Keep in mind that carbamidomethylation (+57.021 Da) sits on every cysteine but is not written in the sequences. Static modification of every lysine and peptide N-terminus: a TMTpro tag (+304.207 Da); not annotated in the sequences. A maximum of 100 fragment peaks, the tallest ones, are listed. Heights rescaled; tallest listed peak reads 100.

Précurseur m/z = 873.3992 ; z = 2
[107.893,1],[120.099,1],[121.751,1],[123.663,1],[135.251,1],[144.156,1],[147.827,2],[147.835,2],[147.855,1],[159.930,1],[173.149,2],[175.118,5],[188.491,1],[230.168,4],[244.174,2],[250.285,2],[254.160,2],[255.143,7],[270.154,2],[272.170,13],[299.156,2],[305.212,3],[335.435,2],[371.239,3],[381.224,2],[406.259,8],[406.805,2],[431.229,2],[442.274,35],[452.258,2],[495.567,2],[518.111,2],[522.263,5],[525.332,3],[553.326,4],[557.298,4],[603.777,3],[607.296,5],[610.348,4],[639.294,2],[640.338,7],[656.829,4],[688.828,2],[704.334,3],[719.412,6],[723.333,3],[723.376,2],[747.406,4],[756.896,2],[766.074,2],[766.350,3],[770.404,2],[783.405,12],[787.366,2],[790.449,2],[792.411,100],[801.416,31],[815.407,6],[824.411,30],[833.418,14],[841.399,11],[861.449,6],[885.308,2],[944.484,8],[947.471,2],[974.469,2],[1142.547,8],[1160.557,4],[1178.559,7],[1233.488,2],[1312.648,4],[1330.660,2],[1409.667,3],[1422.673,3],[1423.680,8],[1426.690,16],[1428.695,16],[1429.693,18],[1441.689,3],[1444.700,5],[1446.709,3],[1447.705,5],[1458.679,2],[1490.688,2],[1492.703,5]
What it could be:
1. TFGHNT[+79.9663]M[+15.9949]DAVPR - secure, 99%
Mods: phosphorylation on T6 and oxidation on M7
Calculated monoisotopic mass: 1744.7929 Da
Precursor mass error: -5.2 ppm
Backbone bonds with an ion: 11 of 11
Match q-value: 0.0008
Observed mass: 1744.784 Da
Stretches of unproven order: none
Peaks accounted for: y1 = 175.118; y2 = 272.170; y3 = 371.239; y4 = 442.274; y5 = 557.298; y6 = 704.334; b1 = 406.259; b2 = 553.326; b3 = 610.348; b4 = 747.406; b5 = 861.449; y2-H2O = 254.160; y2-NH3 = 255.143; y6-CH4SO = 640.338; y7-H3PO4 = 787.366; b6-H3PO4 = 944.484; b8-H3PO4++ = 603.777; b9-H3PO4++ = 639.294; b10-H3PO4++ = 688.828; a2 = 525.332; a4 = 719.412; p-H3PO4++ = 824.411; p-CH4SO++ = 841.399; intact tag = 305.212

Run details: Protease for the digest: trypsin. Fragmentation used: HCD.